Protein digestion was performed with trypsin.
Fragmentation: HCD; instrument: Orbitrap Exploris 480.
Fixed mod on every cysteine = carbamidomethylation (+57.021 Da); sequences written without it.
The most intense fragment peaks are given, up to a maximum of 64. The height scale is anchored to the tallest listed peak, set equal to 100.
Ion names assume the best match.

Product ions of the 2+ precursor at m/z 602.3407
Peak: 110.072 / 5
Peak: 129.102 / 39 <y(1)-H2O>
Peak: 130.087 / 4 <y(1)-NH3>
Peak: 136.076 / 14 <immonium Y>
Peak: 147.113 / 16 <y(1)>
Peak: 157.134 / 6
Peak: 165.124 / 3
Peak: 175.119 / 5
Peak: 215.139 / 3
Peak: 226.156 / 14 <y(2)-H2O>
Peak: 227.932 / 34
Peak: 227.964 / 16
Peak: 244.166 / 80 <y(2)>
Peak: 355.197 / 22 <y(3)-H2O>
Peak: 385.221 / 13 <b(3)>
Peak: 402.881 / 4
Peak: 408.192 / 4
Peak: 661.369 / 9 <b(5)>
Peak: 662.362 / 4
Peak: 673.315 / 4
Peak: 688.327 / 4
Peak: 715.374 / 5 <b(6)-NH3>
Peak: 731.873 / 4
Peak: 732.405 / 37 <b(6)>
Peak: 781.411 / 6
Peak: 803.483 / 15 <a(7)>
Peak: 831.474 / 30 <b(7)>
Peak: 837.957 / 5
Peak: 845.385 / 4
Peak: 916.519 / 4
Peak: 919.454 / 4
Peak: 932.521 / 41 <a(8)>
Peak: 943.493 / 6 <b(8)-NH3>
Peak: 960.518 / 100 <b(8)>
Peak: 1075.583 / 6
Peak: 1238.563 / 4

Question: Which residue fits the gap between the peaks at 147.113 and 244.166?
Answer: Subtraction gives 97.053, which matches the residue mass of proline (P) (97.053).

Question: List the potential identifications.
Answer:
* RLDLYAVEPK (firm)

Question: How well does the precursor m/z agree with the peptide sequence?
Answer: The error is +0.8 ppm, given a calculated m/z of 602.3402.

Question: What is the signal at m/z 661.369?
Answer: The ion at m/z 661.369 is b(5), corresponding to the first 5 residues (RLDLY), charge 1+.

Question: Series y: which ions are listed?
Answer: y1 and y2.